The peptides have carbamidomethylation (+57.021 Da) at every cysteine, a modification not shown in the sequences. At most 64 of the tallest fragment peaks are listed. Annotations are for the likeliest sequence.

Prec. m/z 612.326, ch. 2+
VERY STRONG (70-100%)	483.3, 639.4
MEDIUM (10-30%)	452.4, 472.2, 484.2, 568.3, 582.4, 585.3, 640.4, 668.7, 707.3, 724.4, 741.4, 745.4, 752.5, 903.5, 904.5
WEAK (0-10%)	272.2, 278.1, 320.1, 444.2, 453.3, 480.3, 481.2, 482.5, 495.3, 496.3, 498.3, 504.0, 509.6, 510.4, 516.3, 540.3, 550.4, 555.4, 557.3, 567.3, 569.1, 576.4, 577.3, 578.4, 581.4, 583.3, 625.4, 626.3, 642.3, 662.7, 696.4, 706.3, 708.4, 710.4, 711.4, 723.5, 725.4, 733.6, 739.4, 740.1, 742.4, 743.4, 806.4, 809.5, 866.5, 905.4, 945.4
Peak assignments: 272.2 y2 | 483.3 y4 | 582.4 y5 | 639.4 y6 | 320.1 y6++ | 752.5 y7 | 866.5 y8 | 472.2 b4 | 585.3 b5 | 642.3 b6 | 741.4 b7 | 567.3 b5-H2O | 568.3 b5-NH3 | 625.4 b6-NH3 | 723.5 b7-H2O | 724.4 b7-NH3 | 444.2 a4 | 557.3 a5 | 484.2 y4 iso1 | 569.1 b5-NH3 iso1 | 583.3 y5 iso1 | 640.4 y6 iso1 | 725.4 b7-NH3 iso1 | 742.4 b7 iso1
Best match: LDENIGVPNPR (0.99)
Mods: none
Theoretical neutral mass: 1222.6306 Da
Explained intensity: 60%
Bonds covered: 6 of 10
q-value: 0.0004
Protein match: P146 adhesin like-protein, p97 paralog (p146, Q5ZZM3)
Species: Mesomycoplasma hyopneumoniae
Neutral mass: 1222.637 Da
Cleavage: one end was not made by the enzyme
Residues the ladder does not order: L1-E3, P8-N9, P10-R11

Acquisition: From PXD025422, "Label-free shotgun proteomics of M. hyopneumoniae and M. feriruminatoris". Organisms in this study: Mesomycoplasma hyopneumoniae 232 and Mycoplasma feriruminatoris. Washed cell pellets lysed in urea or SDS (FASP) buffer, reduced, alkylated, digested with Lys-C then trypsin, C18 desalted; nanoLC C18 120 min gradient on LTQ-Orbitrap Velos Pro, positive DDA top-20 CID. Conditions of this sample: strain: 232; material: cells; medium: Hayflick medium without glucose with 0.5% sodium pyruvate; time: 48 h growth. The peptides result from digestion with trypsin. Instrument: LTQ Orbitrap Velos; fragmentation: CID. Expect fragment mass errors of up to 0.5 m/z.